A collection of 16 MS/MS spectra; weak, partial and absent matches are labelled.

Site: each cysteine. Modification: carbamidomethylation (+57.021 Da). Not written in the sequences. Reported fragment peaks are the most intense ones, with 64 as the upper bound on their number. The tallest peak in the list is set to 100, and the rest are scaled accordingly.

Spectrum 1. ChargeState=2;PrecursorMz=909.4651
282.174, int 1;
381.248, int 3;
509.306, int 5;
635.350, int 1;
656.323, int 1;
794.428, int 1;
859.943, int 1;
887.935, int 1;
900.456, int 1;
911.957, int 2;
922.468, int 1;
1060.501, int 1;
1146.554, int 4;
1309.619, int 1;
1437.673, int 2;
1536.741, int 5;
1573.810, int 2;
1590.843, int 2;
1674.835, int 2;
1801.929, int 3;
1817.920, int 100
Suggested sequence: [+26.0157]-VGVVQYSHEGTFEAIR
How sure: 40%
Precursor neutral mass: 1816.916 Da
Assigned peaks: 381.25 b4, 509.31 b5, 635.35 y5, 900.46 p-H2O^2, 922.47 y8, 1146.55 y10, 1309.62 y11, 1437.67 y12, 1536.74 y13, 1674.84 y15-H2O, 1817.92 p

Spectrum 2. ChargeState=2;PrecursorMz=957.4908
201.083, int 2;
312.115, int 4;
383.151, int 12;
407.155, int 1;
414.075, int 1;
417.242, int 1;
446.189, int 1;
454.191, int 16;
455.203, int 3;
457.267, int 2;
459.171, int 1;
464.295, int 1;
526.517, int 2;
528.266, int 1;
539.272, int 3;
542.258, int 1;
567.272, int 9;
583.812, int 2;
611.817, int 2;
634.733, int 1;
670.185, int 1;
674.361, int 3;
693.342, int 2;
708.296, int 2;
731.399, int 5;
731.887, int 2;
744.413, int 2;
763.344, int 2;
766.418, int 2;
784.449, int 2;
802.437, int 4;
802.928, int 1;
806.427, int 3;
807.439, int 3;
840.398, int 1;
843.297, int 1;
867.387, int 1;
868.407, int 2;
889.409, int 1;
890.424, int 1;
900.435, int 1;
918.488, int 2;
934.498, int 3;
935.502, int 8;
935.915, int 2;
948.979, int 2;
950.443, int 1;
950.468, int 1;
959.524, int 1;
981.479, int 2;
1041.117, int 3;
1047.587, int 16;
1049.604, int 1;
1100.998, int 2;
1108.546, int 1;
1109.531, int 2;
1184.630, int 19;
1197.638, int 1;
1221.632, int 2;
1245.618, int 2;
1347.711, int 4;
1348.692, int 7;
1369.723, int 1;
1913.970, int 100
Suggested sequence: EAE[-18.0106]AAIYHLQLFEELR
How sure: 70%
Alternative assignments: E[-18.0106]AEAAIYHLQLFEELR [15%]
From protein: Pyruvate kinase PKM (Pkm, P52480)
Location: 384-399
Precursor neutral mass: 1912.967 Da
Assigned peaks (first sequence): 201.08 b2, 312.12 b3, 383.15 b4, 417.24 y3, 454.19 b5, 528.27 y4-H2O, 567.27 b6, 583.81 y9-H2O^2, 674.36 y10^2, 693.34 y5, 766.42 y12^2, 806.43 y6, 867.39 b8, 934.50 y7, 948.98 p-NH3^2, 1047.59 y8, 1108.55 b10, 1184.63 y9, 1221.63 b11, 1347.71 y10, 1913.97 p

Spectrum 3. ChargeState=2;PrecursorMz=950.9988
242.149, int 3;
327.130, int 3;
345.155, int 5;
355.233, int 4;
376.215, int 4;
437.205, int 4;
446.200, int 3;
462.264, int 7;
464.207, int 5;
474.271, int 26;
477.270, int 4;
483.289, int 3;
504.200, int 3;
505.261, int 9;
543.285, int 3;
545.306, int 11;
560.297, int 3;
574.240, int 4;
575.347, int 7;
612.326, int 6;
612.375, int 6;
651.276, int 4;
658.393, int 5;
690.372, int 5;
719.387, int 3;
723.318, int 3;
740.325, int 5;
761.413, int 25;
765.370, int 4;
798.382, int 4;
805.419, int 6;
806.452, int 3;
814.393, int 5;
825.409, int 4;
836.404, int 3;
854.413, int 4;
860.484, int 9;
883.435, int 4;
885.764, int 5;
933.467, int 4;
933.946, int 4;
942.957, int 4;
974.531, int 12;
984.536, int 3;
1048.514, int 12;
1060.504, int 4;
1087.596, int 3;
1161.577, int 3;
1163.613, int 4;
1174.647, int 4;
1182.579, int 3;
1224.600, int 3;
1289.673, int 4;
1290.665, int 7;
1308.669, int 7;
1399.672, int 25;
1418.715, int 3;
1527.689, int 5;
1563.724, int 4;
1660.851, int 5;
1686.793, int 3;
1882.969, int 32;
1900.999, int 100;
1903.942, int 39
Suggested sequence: QLLQEDSLNVADLSSLR
How sure: 99%
Modified residues: none
Formula: C80H137N23O30
Calculated monoisotopic mass: 1899.9902 Da
Error: -3.7 ppm
Intensity explained: 40%
From protein: Proteasome activator complex subunit 2 (Psme2, P97372)
Location: 45-61
Precursor neutral mass: 1899.983 Da
Assigned peaks: 242.15 b2, 355.23 b3, 462.26 y4, 483.29 b4, 575.35 y5, 612.33 b5, 690.37 y6, 761.41 y7, 765.37 y14-NH3^2, 814.39 b7, 860.48 y8, 974.53 y9, 1087.60 y10, 1174.65 y11, 1289.67 y12, 1308.67 b12-H2O, 1418.72 y13, 1901.00 p

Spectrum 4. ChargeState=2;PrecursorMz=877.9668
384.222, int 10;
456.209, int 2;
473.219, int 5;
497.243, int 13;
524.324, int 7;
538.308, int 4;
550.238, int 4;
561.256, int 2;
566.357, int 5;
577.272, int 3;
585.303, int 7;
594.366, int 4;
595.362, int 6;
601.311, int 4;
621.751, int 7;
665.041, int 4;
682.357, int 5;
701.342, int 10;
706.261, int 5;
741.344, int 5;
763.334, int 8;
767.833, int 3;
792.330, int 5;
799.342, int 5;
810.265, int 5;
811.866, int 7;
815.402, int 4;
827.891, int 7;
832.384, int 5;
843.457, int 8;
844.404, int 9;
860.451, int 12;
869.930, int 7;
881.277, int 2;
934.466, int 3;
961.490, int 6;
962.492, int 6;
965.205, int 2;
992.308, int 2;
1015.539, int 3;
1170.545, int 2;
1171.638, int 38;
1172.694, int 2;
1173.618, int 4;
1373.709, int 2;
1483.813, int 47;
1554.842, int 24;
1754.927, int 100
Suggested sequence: AEAPSKPITVTVEEQR
How sure: 90%
Modified residues: none
Formula: C75H127N21O27
Calculated monoisotopic mass: 1753.9210 Da
Error: -1.1 ppm
Intensity explained: 57%
From protein: Basement membrane-specific heparan sulfate proteoglycan core protein (Hspg2, E9PZ16)
Location: 1763-1778
Precursor neutral mass: 1753.919 Da
Assigned peaks: 384.22 int(APSK), 456.21 b5, 561.26 y4, 860.45 y7, 961.49 y8, 962.49 y8 iso1, 1171.64 y10, 1483.81 y13, 1554.84 y14, 1754.93 p

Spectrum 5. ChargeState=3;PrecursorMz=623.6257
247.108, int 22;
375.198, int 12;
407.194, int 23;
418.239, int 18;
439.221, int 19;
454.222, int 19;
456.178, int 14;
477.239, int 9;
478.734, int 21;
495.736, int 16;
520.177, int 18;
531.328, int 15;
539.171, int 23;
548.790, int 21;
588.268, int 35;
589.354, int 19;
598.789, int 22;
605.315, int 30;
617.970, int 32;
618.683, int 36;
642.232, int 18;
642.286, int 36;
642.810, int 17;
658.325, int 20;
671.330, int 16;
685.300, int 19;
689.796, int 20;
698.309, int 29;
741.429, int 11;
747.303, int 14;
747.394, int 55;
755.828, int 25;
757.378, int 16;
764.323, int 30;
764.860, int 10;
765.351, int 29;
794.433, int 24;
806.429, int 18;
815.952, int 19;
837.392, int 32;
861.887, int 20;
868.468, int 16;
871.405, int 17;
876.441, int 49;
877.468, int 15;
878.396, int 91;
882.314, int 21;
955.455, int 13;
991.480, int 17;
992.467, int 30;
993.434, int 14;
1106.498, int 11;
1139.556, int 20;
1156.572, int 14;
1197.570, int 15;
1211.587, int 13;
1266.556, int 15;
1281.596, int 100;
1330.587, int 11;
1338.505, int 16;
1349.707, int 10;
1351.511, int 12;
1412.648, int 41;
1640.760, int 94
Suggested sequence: IDIN[+0.9840]MSGFNETDDLKR
How sure: 40%
Precursor neutral mass: 1867.855 Da
Assigned peaks: 439.22 b4-H2O, 531.33 y4, 588.27 b5, 698.31 y12-NH3^2, 747.39 y6, 755.83 y13-NH3^2, 876.44 y7, 878.40 y15^2, 993.43 b9, 1281.60 y11, 1412.65 y12, 1640.76 y14

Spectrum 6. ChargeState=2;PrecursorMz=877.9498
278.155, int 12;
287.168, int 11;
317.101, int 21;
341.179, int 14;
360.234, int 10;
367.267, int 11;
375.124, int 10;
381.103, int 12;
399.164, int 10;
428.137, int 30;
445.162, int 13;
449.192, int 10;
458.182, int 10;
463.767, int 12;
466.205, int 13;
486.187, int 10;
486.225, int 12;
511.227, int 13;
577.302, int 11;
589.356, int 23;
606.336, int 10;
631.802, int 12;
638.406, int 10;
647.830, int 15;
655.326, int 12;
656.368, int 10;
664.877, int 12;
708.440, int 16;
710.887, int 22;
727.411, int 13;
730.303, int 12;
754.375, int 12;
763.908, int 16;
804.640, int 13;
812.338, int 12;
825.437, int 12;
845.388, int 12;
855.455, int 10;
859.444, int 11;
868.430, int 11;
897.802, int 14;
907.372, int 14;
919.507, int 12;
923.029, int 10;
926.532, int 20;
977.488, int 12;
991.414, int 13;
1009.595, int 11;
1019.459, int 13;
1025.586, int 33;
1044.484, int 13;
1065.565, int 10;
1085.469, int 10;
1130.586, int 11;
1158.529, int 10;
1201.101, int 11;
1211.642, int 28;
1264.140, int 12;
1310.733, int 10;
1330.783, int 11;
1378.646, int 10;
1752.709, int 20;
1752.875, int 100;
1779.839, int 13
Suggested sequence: DNSQVN[+0.9840]AVTVHTLLDK
How sure: 50%
Precursor neutral mass: 1753.885 Da
Assigned peaks: 428.14 b4-NH3, 445.16 b4, 463.77 y8^2, 589.36 y5, 606.34 y11^2, 710.89 y13-H2O^2, 730.30 b7, 812.34 b8-NH3, 926.53 y8, 1025.59 y9, 1310.73 y12

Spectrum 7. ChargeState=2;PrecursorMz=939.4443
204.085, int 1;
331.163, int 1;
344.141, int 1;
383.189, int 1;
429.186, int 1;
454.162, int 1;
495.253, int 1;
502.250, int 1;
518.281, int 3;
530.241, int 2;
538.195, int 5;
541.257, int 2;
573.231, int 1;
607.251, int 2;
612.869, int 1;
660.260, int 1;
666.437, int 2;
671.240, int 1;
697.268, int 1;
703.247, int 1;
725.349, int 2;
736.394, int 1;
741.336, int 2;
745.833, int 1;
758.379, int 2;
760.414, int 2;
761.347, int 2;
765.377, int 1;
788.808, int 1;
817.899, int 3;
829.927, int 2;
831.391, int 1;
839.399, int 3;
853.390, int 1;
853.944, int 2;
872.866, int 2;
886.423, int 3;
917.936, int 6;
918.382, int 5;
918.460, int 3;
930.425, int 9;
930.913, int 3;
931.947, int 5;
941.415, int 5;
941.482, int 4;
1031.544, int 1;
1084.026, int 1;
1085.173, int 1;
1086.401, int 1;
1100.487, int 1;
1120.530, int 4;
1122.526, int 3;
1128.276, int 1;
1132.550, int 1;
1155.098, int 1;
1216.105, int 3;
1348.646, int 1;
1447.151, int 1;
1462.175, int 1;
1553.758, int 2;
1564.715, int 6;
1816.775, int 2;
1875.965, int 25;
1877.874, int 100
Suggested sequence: AELSEGK[+43.0058]CAELEEELK
How sure: 40%
Precursor neutral mass: 1876.874 Da
Assigned peaks: 383.19 b4-H2O, 502.25 a5, 518.28 y4, 530.24 b5, 741.34 b7-NH3, 758.38 b7, 760.41 y6, 839.40 y14^2, 918.38 b8, 930.43 p-H2O^2, 930.91 p-NH3^2, 1100.49 b10-H2O, 1120.53 y9, 1348.65 y11, 1564.72 y13, 1877.87 p

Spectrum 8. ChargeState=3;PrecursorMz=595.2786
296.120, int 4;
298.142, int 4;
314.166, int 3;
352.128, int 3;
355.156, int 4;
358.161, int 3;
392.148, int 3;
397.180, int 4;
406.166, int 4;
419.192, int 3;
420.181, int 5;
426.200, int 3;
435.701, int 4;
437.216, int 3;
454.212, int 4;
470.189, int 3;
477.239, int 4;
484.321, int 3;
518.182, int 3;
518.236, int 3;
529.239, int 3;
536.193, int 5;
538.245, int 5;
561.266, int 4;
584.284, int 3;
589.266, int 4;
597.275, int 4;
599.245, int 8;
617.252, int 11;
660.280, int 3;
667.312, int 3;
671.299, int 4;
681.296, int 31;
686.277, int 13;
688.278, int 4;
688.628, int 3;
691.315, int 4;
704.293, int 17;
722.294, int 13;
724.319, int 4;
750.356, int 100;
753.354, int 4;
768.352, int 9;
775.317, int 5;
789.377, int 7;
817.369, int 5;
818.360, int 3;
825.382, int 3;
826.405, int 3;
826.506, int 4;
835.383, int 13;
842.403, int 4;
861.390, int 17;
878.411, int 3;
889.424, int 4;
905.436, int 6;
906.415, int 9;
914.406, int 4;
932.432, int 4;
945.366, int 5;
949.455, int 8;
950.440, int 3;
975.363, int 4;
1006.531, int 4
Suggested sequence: EKDFDSLAQPS[-18.0106]FFDR
How sure: 40%
Precursor neutral mass: 1782.814 Da
Assigned peaks: 355.16 b3-H2O, 420.18 y3-NH3, 437.22 y3, 584.28 y4, 589.27 p-H2O^3, 617.25 b5-H2O, 704.29 b6-H2O, 722.29 b6, 750.36 y6, 817.37 b7-H2O, 818.36 b7-NH3, 835.38 b7, 861.39 y7-NH3, 878.41 y7, 906.42 b8, 932.43 y8-NH3, 949.46 y8

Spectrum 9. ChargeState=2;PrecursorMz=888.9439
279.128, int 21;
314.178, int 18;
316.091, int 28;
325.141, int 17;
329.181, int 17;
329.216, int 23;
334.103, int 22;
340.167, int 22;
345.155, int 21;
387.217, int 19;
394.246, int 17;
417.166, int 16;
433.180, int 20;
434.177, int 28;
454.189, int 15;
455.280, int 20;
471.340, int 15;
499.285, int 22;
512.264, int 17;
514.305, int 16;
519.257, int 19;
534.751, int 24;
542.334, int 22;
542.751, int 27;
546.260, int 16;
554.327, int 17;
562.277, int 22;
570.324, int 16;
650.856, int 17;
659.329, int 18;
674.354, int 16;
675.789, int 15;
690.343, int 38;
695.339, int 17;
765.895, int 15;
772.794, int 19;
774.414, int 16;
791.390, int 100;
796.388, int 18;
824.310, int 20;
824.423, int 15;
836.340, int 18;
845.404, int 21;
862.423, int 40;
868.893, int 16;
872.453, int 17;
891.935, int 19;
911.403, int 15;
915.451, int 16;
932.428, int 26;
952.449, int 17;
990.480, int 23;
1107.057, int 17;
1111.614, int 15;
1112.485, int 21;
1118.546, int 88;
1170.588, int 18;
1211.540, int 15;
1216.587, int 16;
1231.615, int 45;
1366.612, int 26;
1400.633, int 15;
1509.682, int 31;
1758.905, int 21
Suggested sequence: W[+31.9898]DVLIQQATQCLNR
How sure: 85%
Modified residues: dioxidation on W1
Formula: C75H121N23O25S
Calculated monoisotopic mass: 1775.8625 Da
Error: +6.1 ppm
Intensity explained: 35%
From protein: Heterogeneous nuclear ribonucleoprotein U-like protein 1 (Hnrnpul1, Q8VDM6)
Location: 478-491
Precursor neutral mass: 1775.873 Da
Assigned peaks: 316.09 b2-H2O, 334.10 b2, 433.18 b3, 546.26 b4, 562.28 y4, 659.33 b5, 690.34 y5, 791.39 y6, 845.40 y7-NH3, 862.42 y7, 915.45 b7, 990.48 y8, 1118.55 y9, 1231.62 y10

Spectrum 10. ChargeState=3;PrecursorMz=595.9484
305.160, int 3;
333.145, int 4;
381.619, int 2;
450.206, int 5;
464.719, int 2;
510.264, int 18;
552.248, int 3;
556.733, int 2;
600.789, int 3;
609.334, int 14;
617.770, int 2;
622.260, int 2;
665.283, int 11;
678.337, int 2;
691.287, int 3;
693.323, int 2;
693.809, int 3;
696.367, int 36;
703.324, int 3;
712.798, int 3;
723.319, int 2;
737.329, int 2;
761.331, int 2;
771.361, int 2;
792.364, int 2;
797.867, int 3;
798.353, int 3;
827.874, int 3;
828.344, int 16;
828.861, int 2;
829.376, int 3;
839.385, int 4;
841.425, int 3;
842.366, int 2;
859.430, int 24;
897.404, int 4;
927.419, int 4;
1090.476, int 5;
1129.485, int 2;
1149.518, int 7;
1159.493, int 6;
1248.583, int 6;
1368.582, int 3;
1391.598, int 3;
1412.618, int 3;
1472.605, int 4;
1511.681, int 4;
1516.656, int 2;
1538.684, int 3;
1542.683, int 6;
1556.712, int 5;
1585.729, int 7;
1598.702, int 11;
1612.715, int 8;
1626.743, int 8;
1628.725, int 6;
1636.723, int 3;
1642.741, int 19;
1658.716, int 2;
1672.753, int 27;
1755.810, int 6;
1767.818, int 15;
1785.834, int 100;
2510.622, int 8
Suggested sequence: ISLSPEYVYSVSTFR, carrying a calcium ion in place of two protons (+37.947 Da) at an undetermined site
How sure: 90%
From protein: Collagen alpha-3(VI) chain (Col6a3, E9PWQ3)
Location: 1378-1392
Precursor neutral mass: 1784.823 Da
Assigned peaks: 305.16 y2-NH3, 510.26 y4, 609.33 y5, 665.28 b6, 696.37 y6, 827.87 y14-H2O^2, 828.34 b7, 841.43 y7-H2O, 859.43 y7, 927.42 b8, 1090.48 b9, 1159.49 b10-H2O, 1368.58 y11-NH3, 1585.73 y13, 1672.75 y14, 1785.83 p

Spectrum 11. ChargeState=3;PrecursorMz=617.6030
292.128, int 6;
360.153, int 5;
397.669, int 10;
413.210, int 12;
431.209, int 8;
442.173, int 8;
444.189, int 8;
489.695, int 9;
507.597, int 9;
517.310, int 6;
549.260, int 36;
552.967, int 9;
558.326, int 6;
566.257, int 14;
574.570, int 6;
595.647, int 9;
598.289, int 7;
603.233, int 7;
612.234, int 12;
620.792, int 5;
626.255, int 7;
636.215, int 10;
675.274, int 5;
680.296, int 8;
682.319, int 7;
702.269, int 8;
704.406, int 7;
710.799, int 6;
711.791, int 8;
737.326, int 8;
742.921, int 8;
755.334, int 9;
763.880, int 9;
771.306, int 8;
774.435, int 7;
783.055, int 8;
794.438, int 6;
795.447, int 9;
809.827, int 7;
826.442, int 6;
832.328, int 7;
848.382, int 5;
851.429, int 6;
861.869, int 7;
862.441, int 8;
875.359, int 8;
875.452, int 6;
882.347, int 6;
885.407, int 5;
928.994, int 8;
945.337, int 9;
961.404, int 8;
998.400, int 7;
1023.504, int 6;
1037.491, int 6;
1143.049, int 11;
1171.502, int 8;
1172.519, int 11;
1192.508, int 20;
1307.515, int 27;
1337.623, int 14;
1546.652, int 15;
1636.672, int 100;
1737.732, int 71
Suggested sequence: unidentified
Precursor neutral mass: 1849.787 Da

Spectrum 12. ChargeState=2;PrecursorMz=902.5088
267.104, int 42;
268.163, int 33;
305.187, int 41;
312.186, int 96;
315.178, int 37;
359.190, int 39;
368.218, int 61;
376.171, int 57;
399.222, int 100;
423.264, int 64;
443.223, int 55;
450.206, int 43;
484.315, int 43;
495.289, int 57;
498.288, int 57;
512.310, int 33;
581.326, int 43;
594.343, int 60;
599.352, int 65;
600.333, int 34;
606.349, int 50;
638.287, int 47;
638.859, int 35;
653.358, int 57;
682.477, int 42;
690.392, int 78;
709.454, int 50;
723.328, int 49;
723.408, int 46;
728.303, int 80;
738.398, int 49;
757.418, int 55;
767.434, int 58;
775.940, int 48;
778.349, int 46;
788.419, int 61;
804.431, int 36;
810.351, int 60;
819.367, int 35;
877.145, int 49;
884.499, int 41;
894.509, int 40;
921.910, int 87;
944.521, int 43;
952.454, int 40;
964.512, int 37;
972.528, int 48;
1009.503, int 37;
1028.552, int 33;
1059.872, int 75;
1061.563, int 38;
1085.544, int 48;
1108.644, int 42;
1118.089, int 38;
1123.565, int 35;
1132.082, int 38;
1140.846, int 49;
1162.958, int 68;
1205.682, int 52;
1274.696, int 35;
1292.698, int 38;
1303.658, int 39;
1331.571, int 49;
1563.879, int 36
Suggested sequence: [+26.0157]-TLASLSPETSLFIIASK
How sure: 40%
Precursor neutral mass: 1803.003 Da
Assigned peaks: 305.19 y3, 312.19 b3, 399.22 b4, 484.32 a5, 512.31 b5, 581.33 b6-H2O, 594.34 y11-H2O^2, 738.40 y14-NH3^2, 1108.64 y10, 1205.68 y11, 1274.70 y12-H2O, 1292.70 y12, 1563.88 y15

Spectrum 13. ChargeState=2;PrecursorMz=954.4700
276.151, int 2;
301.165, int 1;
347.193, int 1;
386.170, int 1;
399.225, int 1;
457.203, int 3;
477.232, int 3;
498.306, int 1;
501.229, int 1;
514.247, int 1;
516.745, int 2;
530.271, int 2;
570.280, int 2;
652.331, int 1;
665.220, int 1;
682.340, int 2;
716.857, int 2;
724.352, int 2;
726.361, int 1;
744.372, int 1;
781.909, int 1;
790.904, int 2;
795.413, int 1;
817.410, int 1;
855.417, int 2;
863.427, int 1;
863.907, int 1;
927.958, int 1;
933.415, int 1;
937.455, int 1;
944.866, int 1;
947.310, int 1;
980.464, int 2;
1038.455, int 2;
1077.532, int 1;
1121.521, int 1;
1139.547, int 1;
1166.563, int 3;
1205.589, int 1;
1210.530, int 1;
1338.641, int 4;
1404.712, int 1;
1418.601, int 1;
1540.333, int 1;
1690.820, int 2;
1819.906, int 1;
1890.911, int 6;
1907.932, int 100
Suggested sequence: AQEQLATALQNLEEAEK and a sodium ion in place of a proton (+21.982 Da), position not fixed by the fragments
How sure: 40%
Precursor neutral mass: 1906.925 Da
Assigned peaks: 276.15 y2, 347.19 y3, 457.20 b4, 570.28 b5, 724.35 b7-H2O, 726.36 y13^2, 795.41 b8-H2O, 1077.53 y9-H2O, 1166.56 y10, 1338.64 y12, 1690.82 y15-H2O

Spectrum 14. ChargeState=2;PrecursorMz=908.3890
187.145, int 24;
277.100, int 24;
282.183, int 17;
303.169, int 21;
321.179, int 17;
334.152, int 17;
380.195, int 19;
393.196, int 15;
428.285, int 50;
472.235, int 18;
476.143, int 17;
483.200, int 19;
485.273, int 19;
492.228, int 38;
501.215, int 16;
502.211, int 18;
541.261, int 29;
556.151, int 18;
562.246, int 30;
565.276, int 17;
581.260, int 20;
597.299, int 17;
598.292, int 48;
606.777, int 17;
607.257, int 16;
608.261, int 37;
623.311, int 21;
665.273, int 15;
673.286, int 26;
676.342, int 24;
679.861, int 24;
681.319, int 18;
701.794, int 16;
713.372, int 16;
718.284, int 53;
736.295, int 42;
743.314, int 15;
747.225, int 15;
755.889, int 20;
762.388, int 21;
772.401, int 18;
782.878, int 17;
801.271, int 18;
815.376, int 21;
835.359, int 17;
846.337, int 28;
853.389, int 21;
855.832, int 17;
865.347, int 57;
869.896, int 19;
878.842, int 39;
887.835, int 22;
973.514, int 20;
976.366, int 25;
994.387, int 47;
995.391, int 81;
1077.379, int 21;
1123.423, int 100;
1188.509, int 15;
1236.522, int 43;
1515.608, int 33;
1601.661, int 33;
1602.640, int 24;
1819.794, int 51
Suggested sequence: TISYDLEEEEDDTEK
How sure: 99%
Modified residues: none
Formula: C75H114N16O36
Calculated monoisotopic mass: 1814.7582 Da
Error: +2.9 ppm
Intensity explained: 30%
From protein: Laminin subunit alpha-2 (Lama2, Q60675)
Location: 601-615
Precursor neutral mass: 1814.763 Da
Assigned peaks: 187.15 a2, 492.23 y4, 562.25 b5-H2O, 607.26 y5, 718.28 y6-H2O, 736.30 y6, 865.35 y7, 976.37 y8-H2O, 994.39 y8, 1123.42 y9, 1236.52 y10, 1601.66 y13

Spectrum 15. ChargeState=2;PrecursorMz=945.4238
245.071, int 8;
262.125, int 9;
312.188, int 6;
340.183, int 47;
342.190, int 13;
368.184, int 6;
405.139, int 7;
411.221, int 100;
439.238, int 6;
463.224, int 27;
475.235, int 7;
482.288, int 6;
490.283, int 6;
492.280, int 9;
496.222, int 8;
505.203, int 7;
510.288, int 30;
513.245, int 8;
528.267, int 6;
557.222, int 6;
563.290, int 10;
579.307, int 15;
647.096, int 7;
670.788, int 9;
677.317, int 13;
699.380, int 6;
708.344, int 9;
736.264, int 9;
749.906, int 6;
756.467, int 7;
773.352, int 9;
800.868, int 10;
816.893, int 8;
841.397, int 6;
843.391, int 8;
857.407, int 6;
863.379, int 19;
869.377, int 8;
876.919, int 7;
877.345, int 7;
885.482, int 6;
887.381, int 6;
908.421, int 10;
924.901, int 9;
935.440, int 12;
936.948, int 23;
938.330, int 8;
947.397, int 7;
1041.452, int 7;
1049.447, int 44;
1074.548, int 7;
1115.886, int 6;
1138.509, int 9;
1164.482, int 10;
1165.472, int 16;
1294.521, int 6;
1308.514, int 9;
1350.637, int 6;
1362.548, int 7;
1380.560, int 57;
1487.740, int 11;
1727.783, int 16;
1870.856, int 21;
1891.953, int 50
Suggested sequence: [+26.0157]-AELAVSEDGEGEDVSNSR
How sure: 40%
Precursor neutral mass: 1888.833 Da
Assigned peaks: 312.19 a3, 340.18 b3, 411.22 b4, 463.22 y4, 492.28 b5-H2O, 510.29 b5, 579.31 b6-H2O, 677.32 y6, 708.34 b7-H2O, 841.40 b8, 863.38 y8, 1049.45 y10, 1164.48 y11, 1362.55 y13-H2O, 1380.56 y13

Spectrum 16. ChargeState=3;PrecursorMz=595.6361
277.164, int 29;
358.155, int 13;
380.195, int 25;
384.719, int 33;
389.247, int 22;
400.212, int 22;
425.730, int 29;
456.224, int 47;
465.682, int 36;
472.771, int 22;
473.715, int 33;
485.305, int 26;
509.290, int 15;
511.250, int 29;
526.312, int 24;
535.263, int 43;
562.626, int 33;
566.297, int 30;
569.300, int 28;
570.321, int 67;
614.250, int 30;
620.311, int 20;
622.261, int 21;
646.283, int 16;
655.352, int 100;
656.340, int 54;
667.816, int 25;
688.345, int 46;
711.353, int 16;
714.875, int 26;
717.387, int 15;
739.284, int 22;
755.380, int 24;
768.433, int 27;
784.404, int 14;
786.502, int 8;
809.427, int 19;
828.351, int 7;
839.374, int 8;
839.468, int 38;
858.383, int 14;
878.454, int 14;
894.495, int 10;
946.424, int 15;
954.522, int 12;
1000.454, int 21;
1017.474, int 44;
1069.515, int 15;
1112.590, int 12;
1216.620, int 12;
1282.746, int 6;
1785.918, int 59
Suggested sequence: unassigned
Precursor neutral mass: 1783.886 Da

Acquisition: Derived from Mus musculus. Enzyme: trypsin. The peptides were measured on timsTOF Pro. Where isotope peaks gave a fragment's charge, it was converted to its singly charged m/z.